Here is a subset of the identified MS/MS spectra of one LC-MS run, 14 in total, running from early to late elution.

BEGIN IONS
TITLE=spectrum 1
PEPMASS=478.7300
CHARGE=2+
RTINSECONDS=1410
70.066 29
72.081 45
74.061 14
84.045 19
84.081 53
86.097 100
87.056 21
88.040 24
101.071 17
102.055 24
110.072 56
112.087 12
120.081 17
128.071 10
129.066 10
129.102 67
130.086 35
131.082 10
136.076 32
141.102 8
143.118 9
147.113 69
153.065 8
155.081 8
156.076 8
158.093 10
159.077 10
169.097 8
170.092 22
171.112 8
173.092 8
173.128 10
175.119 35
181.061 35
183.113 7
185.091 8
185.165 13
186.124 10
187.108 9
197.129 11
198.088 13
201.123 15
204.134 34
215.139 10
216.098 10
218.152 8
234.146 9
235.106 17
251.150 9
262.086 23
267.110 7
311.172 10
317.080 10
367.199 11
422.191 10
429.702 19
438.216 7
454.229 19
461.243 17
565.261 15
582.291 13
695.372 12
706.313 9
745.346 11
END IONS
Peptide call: NM[Oxidation]LQSYGK (confidence 99%)
Fragment annotation:
m/z 84.045: immonium Q-17
m/z 84.081: immonium K-17
m/z 86.097: immonium L/I
m/z 87.056: a1
m/z 101.071: immonium Q
m/z 129.102: y1-18
m/z 130.086: y1-17
m/z 136.076: immonium Y
m/z 147.113: y1
m/z 186.124: y2-18
m/z 187.108: y2-17
m/z 198.088: b2-64
m/z 204.134: y2
m/z 262.086: b2
m/z 311.172: b3-64
m/z 367.199: y3
m/z 454.229: y4
m/z 565.261: y5-17
m/z 582.291: y5
m/z 695.372: y6

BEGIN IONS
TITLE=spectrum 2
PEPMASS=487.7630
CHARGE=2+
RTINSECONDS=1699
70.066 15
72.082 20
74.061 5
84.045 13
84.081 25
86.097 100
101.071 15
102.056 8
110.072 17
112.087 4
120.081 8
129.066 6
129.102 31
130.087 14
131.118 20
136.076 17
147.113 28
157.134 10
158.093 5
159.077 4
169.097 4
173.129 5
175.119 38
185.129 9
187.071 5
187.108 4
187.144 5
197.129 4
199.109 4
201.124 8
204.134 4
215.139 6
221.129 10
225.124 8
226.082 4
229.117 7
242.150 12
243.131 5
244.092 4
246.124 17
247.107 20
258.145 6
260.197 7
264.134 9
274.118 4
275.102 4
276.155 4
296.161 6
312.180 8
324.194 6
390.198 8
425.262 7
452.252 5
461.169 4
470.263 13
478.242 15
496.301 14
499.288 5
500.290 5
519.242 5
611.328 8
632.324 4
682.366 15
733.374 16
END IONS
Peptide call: LQTLENEK (confidence 99%)
Fragment annotation:
m/z 74.061: immonium T
m/z 84.045: immonium E-18
m/z 84.081: immonium K-17
m/z 86.097: immonium L/I
m/z 101.071: immonium Q
m/z 102.056: immonium E
m/z 129.102: y1-18
m/z 130.087: y1-17
m/z 147.113: y1
m/z 225.124: b2-17
m/z 242.150: b2
m/z 258.145: y2-18
m/z 276.155: y2
m/z 390.198: y3
m/z 519.242: y4
m/z 632.324: y5
m/z 733.374: y6

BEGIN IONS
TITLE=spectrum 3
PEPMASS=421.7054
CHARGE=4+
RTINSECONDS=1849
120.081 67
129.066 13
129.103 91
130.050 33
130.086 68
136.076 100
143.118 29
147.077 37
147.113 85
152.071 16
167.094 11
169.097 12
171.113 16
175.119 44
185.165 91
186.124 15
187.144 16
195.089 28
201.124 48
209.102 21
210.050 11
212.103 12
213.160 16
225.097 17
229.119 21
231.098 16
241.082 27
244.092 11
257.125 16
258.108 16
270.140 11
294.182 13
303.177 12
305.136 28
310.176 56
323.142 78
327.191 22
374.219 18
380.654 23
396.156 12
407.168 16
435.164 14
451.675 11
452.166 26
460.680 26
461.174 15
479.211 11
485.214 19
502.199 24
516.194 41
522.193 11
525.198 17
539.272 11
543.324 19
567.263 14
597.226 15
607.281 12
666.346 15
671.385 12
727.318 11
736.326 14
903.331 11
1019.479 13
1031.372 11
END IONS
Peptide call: LVEEGHSEHDQIYK (confidence 90%)
Fragment annotation:
m/z 129.103: y1-18
m/z 130.086: y1-17
m/z 136.076: immonium Y
m/z 147.077: y2-17^2
m/z 147.113: y1
m/z 185.165: a2
m/z 213.160: b2
m/z 310.176: y2
m/z 607.281: y10^2
m/z 666.346: y5
m/z 727.318: y12-18^2
m/z 736.326: y12^2
m/z 1019.479: y8

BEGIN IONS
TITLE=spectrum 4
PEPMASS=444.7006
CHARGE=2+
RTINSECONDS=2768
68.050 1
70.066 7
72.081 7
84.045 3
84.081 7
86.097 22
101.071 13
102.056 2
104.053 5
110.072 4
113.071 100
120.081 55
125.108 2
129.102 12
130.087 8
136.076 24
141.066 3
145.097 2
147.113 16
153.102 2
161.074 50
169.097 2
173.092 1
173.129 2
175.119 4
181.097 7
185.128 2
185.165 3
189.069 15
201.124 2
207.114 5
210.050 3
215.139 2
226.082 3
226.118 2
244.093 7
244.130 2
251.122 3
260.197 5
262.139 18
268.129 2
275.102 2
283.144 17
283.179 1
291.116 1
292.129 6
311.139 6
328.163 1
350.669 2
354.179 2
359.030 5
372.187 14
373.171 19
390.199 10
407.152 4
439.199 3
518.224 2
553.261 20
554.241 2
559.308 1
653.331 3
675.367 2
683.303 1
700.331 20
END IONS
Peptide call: GMFYQDK (confidence 99%)
Fragment annotation:
m/z 84.045: immonium Q-17
m/z 84.081: immonium K-17
m/z 101.071: immonium Q
m/z 104.053: immonium M
m/z 120.081: immonium F
m/z 129.102: y1-18
m/z 130.087: y1-17
m/z 136.076: immonium Y
m/z 147.113: y1
m/z 161.074: a2
m/z 189.069: b2
m/z 244.093: QD internal
m/z 244.130: y2-18
m/z 262.139: y2
m/z 268.129: y4-18^2
m/z 283.144: FY-28 internal
m/z 292.129: YQ internal
m/z 311.139: FY internal
m/z 350.669: y5^2
m/z 372.187: y3-18
m/z 373.171: y3-17
m/z 390.199: y3
m/z 439.199: FYQ internal
m/z 553.261: y4
m/z 683.303: y5-17
m/z 700.331: y5

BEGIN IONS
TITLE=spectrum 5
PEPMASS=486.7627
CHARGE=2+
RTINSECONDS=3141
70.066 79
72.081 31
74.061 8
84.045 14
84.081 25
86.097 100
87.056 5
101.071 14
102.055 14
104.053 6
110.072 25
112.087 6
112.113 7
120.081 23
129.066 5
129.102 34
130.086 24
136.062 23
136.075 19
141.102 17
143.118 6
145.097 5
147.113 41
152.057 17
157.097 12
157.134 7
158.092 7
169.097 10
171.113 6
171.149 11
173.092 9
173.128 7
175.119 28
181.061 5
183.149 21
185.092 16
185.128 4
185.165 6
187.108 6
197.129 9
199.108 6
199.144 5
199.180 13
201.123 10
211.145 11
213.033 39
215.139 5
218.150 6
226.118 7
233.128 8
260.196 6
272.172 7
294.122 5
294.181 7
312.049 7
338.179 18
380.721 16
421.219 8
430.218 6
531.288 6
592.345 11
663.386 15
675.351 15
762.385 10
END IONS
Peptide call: LPSPTGAAMK (confidence 90%)
Fragment annotation:
m/z 70.066: immonium P
m/z 74.061: immonium T
m/z 84.081: immonium K-17
m/z 86.097: immonium L/I
m/z 104.053: immonium M
m/z 129.102: y1-18
m/z 130.086: y1-17
m/z 147.113: y1
m/z 183.149: a2
m/z 211.145: b2
m/z 338.179: y7^2
m/z 421.219: y9-18^2
m/z 430.218: y9^2
m/z 675.351: y7
m/z 762.385: y8

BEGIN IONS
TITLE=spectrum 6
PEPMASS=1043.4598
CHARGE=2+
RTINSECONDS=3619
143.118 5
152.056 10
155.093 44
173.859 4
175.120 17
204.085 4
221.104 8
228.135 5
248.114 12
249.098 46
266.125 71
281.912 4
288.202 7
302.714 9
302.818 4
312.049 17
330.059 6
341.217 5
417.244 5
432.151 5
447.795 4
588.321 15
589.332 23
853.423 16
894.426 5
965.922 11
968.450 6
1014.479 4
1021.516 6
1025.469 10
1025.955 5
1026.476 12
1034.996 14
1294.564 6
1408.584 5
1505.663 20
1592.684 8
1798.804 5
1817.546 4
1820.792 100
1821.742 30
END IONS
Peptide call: HQPMSPNYYDTQQYGTR (confidence 90%)
Fragment annotation:
m/z 175.120: y1
m/z 248.114: b2-18
m/z 249.098: b2-17
m/z 266.125: b2
m/z 853.423: y7
m/z 965.922: y16-18^2
m/z 968.450: y8
m/z 1294.564: y10
m/z 1505.663: y12
m/z 1592.684: y13
m/z 1820.792: y15

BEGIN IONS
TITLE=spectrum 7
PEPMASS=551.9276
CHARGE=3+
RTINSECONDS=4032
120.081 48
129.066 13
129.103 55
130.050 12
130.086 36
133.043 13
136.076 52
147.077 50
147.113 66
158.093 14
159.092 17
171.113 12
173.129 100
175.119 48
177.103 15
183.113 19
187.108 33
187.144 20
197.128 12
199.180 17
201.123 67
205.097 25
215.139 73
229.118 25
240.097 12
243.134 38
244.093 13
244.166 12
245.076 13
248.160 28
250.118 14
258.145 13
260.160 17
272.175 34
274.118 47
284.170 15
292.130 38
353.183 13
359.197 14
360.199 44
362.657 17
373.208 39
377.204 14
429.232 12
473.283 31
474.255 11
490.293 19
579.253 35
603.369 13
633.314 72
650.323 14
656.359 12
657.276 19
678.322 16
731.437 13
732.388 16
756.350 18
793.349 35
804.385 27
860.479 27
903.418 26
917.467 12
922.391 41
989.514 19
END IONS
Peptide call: SRDGYVDEVC[Carbamidomethyl]LGQR (confidence 99%)
Fragment annotation:
m/z 133.043: immonium C(cam)
m/z 136.076: immonium Y
m/z 158.093: y1-17
m/z 175.119: y1
m/z 360.199: y3
m/z 473.283: y4
m/z 579.253: b5
m/z 633.314: y5
m/z 650.323: a6
m/z 678.322: b6
m/z 732.388: y6
m/z 793.349: b7
m/z 922.391: b8
Another precursor seems to contribute: LEEQILETK/2 at m/z 551.80, with y1 147.113, b2 243.134, y2 248.160, y3 377.204, y5 603.369, y7 860.479, y8 989.514

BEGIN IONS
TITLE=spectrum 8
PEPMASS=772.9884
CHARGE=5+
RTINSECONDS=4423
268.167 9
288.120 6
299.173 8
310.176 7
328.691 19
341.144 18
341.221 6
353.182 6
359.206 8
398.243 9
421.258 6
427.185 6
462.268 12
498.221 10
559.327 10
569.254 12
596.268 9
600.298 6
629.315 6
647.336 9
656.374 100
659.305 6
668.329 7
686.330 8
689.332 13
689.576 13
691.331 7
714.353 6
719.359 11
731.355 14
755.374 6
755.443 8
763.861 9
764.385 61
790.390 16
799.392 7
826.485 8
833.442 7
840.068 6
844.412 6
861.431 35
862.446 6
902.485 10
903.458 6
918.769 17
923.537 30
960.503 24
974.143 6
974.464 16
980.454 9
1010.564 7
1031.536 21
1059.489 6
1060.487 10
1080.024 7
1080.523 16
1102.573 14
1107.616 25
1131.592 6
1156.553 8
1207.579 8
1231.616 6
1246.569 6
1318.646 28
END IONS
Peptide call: HVTATHPDELTTASHPQPTHPSAPQDPSPAVPSTPVR (confidence 90%)
Fragment annotation:
m/z 268.167: PAV internal
m/z 328.691: y6^2
m/z 341.144: PQD internal
m/z 353.182: PSAP internal
m/z 462.268: y9^2
m/z 559.327: y5
m/z 596.268: PSAPQD internal
m/z 629.315: b6-18
m/z 647.336: b6
m/z 656.374: y6
m/z 731.355: b14^2
m/z 755.443: y7
m/z 826.485: y8
m/z 918.769: b26^3
m/z 923.537: y9
m/z 1010.564: y10
m/z 1080.024: b20^2
m/z 1080.523: b20^2+i
m/z 1107.616: y11
m/z 1207.579: b23^2

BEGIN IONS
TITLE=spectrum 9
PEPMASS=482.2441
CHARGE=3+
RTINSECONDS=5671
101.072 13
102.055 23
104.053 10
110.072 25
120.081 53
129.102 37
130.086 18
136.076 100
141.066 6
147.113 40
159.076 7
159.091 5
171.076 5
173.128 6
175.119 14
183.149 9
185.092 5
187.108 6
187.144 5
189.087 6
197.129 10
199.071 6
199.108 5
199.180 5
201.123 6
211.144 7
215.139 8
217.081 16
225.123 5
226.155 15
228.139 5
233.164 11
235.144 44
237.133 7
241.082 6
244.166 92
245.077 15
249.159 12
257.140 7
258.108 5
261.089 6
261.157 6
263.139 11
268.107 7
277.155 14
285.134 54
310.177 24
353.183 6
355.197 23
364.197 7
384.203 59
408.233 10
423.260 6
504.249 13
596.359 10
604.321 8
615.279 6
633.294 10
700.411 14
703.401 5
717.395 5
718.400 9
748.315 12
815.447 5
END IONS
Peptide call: FHVVLTDEMEPK (confidence 99%)
Fragment annotation:
m/z 102.055: immonium E
m/z 104.053: immonium M
m/z 110.072: immonium H
m/z 120.081: immonium F
m/z 129.102: y1-18
m/z 130.086: y1-17
m/z 147.113: y1
m/z 187.108: y3^2
m/z 187.144: LT-28 internal
m/z 189.087: TD-28 internal
m/z 197.129: LT-18 internal
m/z 199.071: TD-18 internal
m/z 215.139: LT internal
m/z 217.081: TD internal
m/z 226.155: y2-18
m/z 237.133: HV internal
m/z 244.166: y2
m/z 245.077: DE internal
m/z 257.140: a2
m/z 261.089: EM internal
m/z 285.134: b2
m/z 355.197: y3-18
m/z 384.203: b3
m/z 504.249: y4
m/z 596.359: b5
m/z 615.279: y5-18
m/z 633.294: y5
m/z 748.315: y6

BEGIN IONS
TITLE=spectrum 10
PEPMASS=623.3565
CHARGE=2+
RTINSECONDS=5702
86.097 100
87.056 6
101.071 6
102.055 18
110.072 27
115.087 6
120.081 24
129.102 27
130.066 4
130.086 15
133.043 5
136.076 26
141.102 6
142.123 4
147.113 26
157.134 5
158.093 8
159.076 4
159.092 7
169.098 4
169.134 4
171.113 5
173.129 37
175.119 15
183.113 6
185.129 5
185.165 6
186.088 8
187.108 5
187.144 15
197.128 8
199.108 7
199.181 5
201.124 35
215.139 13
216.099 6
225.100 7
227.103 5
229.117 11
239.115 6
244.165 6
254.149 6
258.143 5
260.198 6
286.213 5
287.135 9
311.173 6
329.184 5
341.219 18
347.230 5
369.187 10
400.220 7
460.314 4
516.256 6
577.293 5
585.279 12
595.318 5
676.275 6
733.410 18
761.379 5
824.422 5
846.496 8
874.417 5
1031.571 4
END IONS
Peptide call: ITNAIGSELSIK (confidence 99%)
Fragment annotation:
m/z 86.097: immonium L/I
m/z 87.056: immonium N
m/z 102.055: immonium E
m/z 129.102: y1-18
m/z 130.086: y1-17
m/z 147.113: y1
m/z 187.144: a2
m/z 197.128: b2-18
m/z 215.139: b2
m/z 258.143: IGS internal
m/z 260.198: y2
m/z 287.135: TNA internal
m/z 311.173: b3-18
m/z 329.184: b3
m/z 347.230: y3
m/z 400.220: b4
m/z 460.314: y4
m/z 733.410: y7
m/z 846.496: y8
m/z 1031.571: y10

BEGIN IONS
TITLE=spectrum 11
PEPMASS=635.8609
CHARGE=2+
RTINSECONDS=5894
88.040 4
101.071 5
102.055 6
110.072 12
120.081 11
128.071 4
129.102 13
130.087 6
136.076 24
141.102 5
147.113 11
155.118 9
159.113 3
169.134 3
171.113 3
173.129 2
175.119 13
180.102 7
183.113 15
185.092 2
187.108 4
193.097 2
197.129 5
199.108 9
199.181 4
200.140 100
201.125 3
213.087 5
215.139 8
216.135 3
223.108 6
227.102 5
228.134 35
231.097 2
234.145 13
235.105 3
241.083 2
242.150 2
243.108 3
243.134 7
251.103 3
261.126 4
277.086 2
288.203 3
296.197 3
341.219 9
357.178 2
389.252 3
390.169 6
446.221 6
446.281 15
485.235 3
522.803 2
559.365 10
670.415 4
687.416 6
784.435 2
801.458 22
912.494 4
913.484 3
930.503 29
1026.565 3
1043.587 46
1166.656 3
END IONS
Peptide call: NILENQIGTIR (confidence 99%)
Fragment annotation:
m/z 101.071: immonium Q
m/z 102.055: immonium E
m/z 171.113: IG internal
m/z 175.119: y1
m/z 197.129: TI-18 internal
m/z 200.140: a2
m/z 215.139: TI internal
m/z 228.134: b2
m/z 242.150: QI internal
m/z 243.108: NQ internal
m/z 243.134: LE internal
m/z 288.203: y2
m/z 341.219: b3
m/z 357.178: LEN internal
m/z 389.252: y3
m/z 485.235: LENQ internal
m/z 687.416: y6
m/z 784.435: y7-17
m/z 801.458: y7
m/z 912.494: y8-18
m/z 913.484: y8-17
m/z 930.503: y8
m/z 1026.565: y9-17
m/z 1043.587: y9

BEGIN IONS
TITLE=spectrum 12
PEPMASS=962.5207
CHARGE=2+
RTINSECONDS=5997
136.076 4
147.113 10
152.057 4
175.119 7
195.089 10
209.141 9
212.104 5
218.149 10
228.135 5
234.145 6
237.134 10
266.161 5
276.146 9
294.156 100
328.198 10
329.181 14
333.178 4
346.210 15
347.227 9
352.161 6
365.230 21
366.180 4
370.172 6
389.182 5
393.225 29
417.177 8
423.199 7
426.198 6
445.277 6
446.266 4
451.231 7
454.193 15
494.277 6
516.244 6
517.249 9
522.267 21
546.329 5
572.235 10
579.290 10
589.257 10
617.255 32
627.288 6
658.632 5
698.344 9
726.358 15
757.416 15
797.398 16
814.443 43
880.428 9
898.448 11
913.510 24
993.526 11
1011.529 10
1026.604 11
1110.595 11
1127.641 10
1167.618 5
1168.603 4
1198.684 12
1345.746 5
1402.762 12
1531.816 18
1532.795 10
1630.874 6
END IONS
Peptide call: VGHVEGFATIVGPNTVQAK (confidence 99%)
Fragment annotation:
m/z 147.113: y1
m/z 195.089: GH internal
m/z 209.141: HV-28 internal
m/z 212.104: PN internal
m/z 218.149: y2
m/z 228.135: VQ internal
m/z 237.134: HV internal
m/z 266.161: a3
m/z 276.146: b3-18
m/z 294.156: b3
m/z 328.198: y3-18
m/z 329.181: y3-17
m/z 346.210: y3
m/z 365.230: a4
m/z 366.180: HVE internal
m/z 370.172: GPNT internal
m/z 393.225: b4
m/z 423.199: GHVE internal
m/z 445.277: y4
m/z 494.277: a5
m/z 522.267: b5
m/z 546.329: y5
m/z 579.290: b6
m/z 726.358: b7
m/z 757.416: y7
m/z 797.398: b8
m/z 814.443: y8
m/z 880.428: b9-18
m/z 898.448: b9
m/z 913.510: y9
m/z 993.526: b10-18
m/z 1011.529: b10
m/z 1026.604: y10
m/z 1110.595: b11
m/z 1127.641: y11
m/z 1167.618: b12
m/z 1198.684: y12
m/z 1345.746: y13
m/z 1402.762: y14
m/z 1531.816: y15
m/z 1630.874: y16

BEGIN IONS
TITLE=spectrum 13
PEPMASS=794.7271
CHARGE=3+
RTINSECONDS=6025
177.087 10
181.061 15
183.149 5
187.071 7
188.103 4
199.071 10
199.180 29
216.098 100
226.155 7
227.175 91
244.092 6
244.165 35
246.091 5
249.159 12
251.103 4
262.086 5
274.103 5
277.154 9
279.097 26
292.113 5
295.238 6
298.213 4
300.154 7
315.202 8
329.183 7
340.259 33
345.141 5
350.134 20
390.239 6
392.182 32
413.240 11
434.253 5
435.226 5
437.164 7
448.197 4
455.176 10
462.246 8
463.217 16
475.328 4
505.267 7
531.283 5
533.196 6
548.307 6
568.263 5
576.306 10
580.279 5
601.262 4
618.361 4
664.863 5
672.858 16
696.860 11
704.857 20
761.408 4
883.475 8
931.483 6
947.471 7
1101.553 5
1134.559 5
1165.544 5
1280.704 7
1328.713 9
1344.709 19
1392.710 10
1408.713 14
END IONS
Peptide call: SQIGTENMIPIGGHPQM[Oxidation]M[Oxidation]IAPK (confidence 85%)
Fragment annotation:
m/z 188.103: a2
m/z 199.071: b2-17
m/z 216.098: b2
m/z 226.155: y2-18
m/z 244.165: y2
m/z 315.202: y3
m/z 329.183: b3
m/z 345.141: TEN internal
m/z 462.246: PIGGH internal
m/z 672.858: y13-64^2
m/z 704.857: y13^2
m/z 761.408: y14^2
m/z 883.475: y8-64
m/z 947.471: y8
m/z 1344.709: y13-64
m/z 1408.713: y13

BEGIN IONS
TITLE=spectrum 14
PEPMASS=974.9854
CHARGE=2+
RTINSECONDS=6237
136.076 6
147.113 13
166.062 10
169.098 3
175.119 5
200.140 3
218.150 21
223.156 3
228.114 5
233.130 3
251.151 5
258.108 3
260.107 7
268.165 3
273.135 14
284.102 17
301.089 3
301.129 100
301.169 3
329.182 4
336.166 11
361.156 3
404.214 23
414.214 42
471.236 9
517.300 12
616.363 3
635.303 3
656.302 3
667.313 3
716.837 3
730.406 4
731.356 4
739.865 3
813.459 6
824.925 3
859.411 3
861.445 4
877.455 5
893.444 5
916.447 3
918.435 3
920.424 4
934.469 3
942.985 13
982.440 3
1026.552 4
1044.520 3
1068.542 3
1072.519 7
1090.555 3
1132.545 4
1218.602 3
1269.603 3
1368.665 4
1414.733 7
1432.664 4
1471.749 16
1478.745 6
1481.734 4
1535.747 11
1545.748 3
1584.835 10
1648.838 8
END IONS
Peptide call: YHLGPYQNVM[Oxidation]NVIGEAK (confidence 99%)
Fragment annotation:
m/z 136.076: immonium Y
m/z 147.113: y1
m/z 200.140: y2-18
m/z 218.150: y2
m/z 223.156: HL-28 internal
m/z 251.151: HL internal
m/z 258.108: GEA internal
m/z 268.165: LGP internal
m/z 273.135: a2
m/z 301.129: b2
m/z 329.182: y3-18
m/z 361.156: NVM[Oxidation] internal
m/z 404.214: y4
m/z 414.214: b3
m/z 471.236: b4
m/z 517.300: y5
m/z 616.363: y6
m/z 667.313: b11^2
m/z 716.837: b12^2
m/z 730.406: y7
m/z 731.356: b6
m/z 739.865: y13^2
m/z 824.925: y15^2
m/z 859.411: b7
m/z 877.455: y8
m/z 893.444: y16^2
m/z 942.985: prec-64^2
m/z 1026.552: y10-64
m/z 1044.520: a9
m/z 1072.519: b9
m/z 1090.555: y10
m/z 1218.602: y11
m/z 1269.603: b11-64
m/z 1368.665: b12-64
m/z 1414.733: y13-64
m/z 1432.664: b12
m/z 1471.749: y14-64
m/z 1478.745: y13
m/z 1535.747: y14
m/z 1545.748: b13
m/z 1584.835: y15-64
m/z 1648.838: y15

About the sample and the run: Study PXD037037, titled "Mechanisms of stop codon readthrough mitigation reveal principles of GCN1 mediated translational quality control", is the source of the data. Organisms in this study: Caenorhabditis elegans and Homo sapiens. The digestion used trypsin. The fragmentation method was HCD, and the measurements were made on Q Exactive HF.